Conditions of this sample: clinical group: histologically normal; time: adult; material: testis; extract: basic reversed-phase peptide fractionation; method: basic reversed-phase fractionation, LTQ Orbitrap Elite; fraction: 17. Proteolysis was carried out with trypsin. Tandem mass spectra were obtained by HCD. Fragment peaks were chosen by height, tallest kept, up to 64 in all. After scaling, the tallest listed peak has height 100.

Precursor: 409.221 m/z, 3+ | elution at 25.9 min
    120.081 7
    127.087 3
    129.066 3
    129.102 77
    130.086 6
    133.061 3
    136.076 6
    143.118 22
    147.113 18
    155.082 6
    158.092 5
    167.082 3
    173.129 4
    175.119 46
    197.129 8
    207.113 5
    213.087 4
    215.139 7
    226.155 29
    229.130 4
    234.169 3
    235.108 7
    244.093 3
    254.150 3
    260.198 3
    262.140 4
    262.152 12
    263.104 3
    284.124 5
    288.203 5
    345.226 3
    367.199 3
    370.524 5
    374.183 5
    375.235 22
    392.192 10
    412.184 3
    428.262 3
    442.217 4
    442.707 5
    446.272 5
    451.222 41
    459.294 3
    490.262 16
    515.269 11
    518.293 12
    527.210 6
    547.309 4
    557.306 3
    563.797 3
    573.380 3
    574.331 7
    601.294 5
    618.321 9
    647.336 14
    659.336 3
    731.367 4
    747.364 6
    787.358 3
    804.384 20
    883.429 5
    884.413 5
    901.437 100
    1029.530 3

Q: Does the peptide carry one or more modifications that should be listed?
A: No reportable modification.

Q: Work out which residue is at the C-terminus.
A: Residue: arginine (R).

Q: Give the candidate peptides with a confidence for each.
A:
- VPKPGEQDLSR - almost certain

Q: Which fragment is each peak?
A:
* 901.437 = y(8)+
* 175.119 = y(1)+
* 451.222 = y(8)++
* 226.155 = int. PK
* 375.235 = y(3)+
* 804.384 = y(7)+
* 490.262 = y(4)+
* 262.152 = y(2)+
* 515.269 = y(9)++
* 618.321 = y(5)+
* 197.129 = b(2)+
* 527.210 = int. PGEQD
* 747.364 = y(6)+
* 155.082 = int. PG
* 884.413 = y(8)-NH3+
* 284.124 = int. PGE
* 601.294 = y(5)-NH3+
* 158.092 = y(1)-NH3+
* 374.183 = y(6)++
* 883.429 = y(8)-H2O+
* 442.707 = y(8)-NH3++
* 442.217 = y(8)-H2O++
* 563.797 = y(10)++
* 1029.530 = y(9)+
* 412.184 = int. PGEQ
* 244.093 = int. QD
* 787.358 = y(7)-NH3+
* 127.087 = int. PG-CO

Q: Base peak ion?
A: Assignment for m/z 901.437: y(8)+, i.e. the last 8 residues (PGEQDLSR), charge 1+.

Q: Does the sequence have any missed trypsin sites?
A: No.

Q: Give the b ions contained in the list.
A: b2.

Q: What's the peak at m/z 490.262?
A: The ion y(4)+ accounts for m/z 490.262: the last 4 residues (DLSR), charge 1+.